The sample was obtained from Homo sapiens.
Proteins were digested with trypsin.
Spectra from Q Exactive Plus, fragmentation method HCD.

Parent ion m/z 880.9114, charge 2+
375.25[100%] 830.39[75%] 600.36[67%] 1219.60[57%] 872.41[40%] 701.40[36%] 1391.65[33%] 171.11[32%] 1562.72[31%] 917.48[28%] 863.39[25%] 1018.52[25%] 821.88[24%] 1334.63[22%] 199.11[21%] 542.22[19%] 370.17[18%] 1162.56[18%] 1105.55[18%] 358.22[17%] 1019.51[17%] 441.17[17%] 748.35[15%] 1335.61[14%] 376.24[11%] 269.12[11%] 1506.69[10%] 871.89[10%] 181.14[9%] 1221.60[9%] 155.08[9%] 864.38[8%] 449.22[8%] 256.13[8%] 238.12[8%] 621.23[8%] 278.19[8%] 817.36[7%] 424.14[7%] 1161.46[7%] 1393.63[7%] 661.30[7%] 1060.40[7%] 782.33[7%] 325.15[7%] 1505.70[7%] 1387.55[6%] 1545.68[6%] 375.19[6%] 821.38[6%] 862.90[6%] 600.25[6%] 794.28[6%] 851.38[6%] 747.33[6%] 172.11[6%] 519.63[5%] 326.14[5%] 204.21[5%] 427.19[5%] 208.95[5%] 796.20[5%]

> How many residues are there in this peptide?
18 residues long.

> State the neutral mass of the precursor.
(m/z − 1.00728) × 2 = 1759.808 Da.

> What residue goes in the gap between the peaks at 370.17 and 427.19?
A residue mass of 57.02, that of glycine (G), matches the observed gap of 57.02.

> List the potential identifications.
TPGNGDGGSTSETPQPPR(+6)
Estimated probability: 99%

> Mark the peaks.
PG internal: 155.08
a2: 171.11
y1: 181.14
b2: 199.11
b3-H2O: 238.12
b3: 256.13
PGN internal: 269.12
y2: 278.19
PGNG internal: 326.14
y3-NH3: 358.22
b4: 370.17
y3: 375.25
b5: 427.19
PGNGD internal: 441.17
b6: 542.22
y5: 600.36
y6: 701.40
y17-H2O++: 821.38
y17-NH3++: 821.88
y17++: 830.39
parent-H2O++: 871.89
parent-NH3++: 872.41
y8: 917.48
y9: 1018.52
b12: 1060.40
y10: 1105.55
b13: 1161.46
y11: 1162.56
y12: 1219.60
y13: 1334.63
y14: 1391.65
y15: 1505.70
y16-NH3: 1545.68
y16: 1562.72

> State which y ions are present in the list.
y1, y2, y3, y5, y6, y8, y9, y10, y11, y12, y13, y14, y15, y16 and y17.

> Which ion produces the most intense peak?
What appears at m/z 375.25 is y3, namely the last 3 residues (PPR), charge 1+.